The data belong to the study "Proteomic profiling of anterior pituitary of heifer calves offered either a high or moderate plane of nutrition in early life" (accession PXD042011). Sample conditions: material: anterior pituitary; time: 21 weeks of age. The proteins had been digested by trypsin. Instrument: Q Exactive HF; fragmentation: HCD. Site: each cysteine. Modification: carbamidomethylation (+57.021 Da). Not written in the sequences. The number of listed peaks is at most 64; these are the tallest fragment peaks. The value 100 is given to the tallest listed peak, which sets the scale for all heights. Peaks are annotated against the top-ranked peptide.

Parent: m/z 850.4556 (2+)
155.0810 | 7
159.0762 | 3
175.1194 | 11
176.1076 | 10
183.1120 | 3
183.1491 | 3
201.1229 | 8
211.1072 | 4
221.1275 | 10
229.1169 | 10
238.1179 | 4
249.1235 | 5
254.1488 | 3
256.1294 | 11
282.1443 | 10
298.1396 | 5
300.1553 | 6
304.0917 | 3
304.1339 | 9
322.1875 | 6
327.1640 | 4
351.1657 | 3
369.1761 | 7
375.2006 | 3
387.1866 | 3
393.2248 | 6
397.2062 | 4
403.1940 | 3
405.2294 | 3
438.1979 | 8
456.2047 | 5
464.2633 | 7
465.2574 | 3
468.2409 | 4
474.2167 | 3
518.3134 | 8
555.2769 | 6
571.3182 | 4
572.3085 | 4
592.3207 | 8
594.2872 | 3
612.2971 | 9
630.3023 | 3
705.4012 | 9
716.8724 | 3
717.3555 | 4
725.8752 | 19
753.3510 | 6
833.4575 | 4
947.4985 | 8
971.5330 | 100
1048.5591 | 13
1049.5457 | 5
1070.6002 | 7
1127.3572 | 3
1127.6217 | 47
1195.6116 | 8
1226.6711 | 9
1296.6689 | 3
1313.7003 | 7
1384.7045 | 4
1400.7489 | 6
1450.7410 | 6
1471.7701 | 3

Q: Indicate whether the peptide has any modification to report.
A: No, none to report.

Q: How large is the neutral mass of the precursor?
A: By the relation M = (m/z − 1.00728) × 2, M is 1698.897 Da.

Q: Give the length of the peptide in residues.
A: 16 residues in total.

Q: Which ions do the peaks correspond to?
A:
159.0762,int AS
175.1194,y1
201.1229,a2
211.1072,b2-H2O
229.1169,b2
254.1488,int GVP
282.1443,b3-H2O
300.1553,b3
369.1761,b4-H2O
387.1866,b4
405.2294,y3
456.2047,b5-H2O
474.2167,b5
518.3134,y4
555.2769,b6-H2O
612.2971,b7-H2O
630.3023,b7
971.5330,y8
1049.5457,b11-H2O
1070.6002,y9
1127.6217,y10
1226.6711,y11
1313.7003,y12
1400.7489,y13
1471.7701,y14

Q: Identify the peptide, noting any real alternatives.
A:
  EVASSVGVPLQDLMVR (prob. 99%)

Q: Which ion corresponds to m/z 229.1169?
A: The peak at m/z 229.1169 is the ion b2, which here means the first 2 residues (EV), charge 1+.

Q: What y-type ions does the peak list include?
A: y1, y3, y4, y8, y9, y10, y11, y12, y13 and y14.

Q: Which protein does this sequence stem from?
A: Aspartyl aminopeptidase (DNPEP, Q2HJH1), residues 389 to 404.